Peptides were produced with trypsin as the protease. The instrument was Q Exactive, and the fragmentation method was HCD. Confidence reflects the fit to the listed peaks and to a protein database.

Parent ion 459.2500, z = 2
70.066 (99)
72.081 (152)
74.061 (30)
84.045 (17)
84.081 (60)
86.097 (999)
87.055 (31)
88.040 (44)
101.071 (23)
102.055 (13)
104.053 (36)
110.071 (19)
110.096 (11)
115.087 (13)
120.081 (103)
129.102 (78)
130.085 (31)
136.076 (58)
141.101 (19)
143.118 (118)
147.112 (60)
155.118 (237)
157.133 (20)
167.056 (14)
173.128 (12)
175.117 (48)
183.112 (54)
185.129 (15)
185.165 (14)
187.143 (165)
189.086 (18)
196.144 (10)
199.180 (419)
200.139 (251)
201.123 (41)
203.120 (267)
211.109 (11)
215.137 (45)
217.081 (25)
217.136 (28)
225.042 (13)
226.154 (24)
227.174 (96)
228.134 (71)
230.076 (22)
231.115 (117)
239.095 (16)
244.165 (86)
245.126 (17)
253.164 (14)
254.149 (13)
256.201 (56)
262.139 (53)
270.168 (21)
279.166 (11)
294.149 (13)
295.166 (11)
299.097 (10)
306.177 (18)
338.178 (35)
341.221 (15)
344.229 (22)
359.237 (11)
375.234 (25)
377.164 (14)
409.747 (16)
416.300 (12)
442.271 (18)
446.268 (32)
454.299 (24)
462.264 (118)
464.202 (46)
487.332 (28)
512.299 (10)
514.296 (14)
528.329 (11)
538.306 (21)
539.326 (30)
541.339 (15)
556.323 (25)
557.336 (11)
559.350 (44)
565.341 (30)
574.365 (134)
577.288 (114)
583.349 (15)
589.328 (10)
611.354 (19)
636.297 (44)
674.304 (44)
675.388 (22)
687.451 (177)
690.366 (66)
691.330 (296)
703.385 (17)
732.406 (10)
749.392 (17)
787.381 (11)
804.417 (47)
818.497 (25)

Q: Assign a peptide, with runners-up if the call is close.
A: NIILSDDK
ID confidence: 98%

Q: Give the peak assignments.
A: 147.112 -> y1; 262.139 -> y2; 377.164 -> y3; 464.202 -> y4; 577.288 -> y5; 690.366 -> y6; 228.134 -> b2; 341.221 -> b3; 454.299 -> b4; 541.339 -> b5; 129.102 -> y1-H2O; 130.085 -> y1-NH3; 211.109 -> b2-NH3; 87.055 -> a1; 200.139 -> a2; 84.081 -> immonium K-NH3; 86.097 -> immonium L/I; 88.040 -> immonium D

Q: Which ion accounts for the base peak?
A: The identity of the m/z 86.097 peak is immonium L/I: the immonium ion of leucine or isoleucine.

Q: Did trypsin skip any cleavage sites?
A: No, none.

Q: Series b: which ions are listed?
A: b2, b3, b4 and b5.

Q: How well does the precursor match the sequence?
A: A theoretical m/z of 459.2506 puts the error at -1.2 ppm.